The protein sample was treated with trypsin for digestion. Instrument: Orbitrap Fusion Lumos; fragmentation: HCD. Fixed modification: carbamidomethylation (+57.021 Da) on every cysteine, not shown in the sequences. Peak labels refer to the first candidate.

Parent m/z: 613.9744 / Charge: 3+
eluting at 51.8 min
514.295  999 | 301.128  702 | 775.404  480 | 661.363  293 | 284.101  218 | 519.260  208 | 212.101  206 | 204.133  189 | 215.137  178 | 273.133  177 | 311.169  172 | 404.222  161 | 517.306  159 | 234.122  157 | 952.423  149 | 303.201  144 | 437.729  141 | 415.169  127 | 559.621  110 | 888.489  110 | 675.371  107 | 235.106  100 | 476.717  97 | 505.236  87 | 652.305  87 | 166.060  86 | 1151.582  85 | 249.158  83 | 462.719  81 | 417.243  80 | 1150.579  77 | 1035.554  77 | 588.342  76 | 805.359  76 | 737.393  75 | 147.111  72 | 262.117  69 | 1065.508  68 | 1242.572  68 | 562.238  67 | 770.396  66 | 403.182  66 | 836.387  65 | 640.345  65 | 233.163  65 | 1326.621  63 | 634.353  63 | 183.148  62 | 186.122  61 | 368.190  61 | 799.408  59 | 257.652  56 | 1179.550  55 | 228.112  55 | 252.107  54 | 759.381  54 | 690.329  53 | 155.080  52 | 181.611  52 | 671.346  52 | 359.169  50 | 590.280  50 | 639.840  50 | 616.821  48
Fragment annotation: y1 at 147.111; y2-H2O at 186.122; y2 at 204.133; internal PN at 212.101; internal NF-CO at 234.122; internal HN at 252.107; y5^2 at 257.652; internal NF at 262.117; a2 at 273.133; b2 at 301.128; y3 at 303.201; internal PNV at 311.169; internal NFP at 359.169; internal PNVG at 368.190; b6^2 at 403.182; b3 at 415.169; y4 at 417.243; b7^2 at 476.717; internal NFKD at 505.236; y5 at 514.295; y14^3 at 559.621; b4 at 562.238; b9^2 at 590.280; y11^2 at 639.840; y11^2 iso1 at 640.345; y6 at 661.363; b5 at 690.329; y13^2 at 770.396; y7 at 775.404; b6 at 805.359; y8 at 888.489; b7 at 952.423; y9 at 1035.554; b8 at 1065.508; y10 at 1150.579; y10 iso1 at 1151.582; b9 at 1179.550; b10 at 1326.621
Potential peptides:
  YHNFKDFINFPNVGK [99%]
Modifications: none | Elemental formula: C88H122N22O22 | Matched intensity: 70%